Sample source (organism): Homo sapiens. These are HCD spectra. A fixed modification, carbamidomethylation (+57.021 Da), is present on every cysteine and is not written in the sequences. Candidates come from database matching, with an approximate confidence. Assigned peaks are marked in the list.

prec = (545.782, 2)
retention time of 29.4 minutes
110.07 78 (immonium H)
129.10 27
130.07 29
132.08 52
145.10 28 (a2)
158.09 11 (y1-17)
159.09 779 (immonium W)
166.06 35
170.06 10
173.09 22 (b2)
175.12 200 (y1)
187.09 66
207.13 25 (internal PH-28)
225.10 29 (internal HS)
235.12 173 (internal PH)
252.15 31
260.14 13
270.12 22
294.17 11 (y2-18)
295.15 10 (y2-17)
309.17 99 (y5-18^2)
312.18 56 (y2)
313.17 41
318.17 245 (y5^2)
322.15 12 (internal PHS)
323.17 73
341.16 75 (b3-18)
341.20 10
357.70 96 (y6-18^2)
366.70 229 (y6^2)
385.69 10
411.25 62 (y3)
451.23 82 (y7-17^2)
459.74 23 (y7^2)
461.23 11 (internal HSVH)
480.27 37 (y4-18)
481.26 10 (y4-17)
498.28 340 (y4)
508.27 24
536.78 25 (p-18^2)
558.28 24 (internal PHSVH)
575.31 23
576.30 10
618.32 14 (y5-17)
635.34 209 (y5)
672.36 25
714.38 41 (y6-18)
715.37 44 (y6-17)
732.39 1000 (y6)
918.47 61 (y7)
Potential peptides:
* ATWPHSVHR (prob. 0.99)
Chemical formula: C49H71N17O12
Calculated mass: 1089.5468 Da
Bonds covered: 7 of 8
Protein: Probable ATP-dependent RNA helicase DDX43 (DDX43, Q9NXZ2)
Location: 428-436
Stretches of unproven order: A1-T2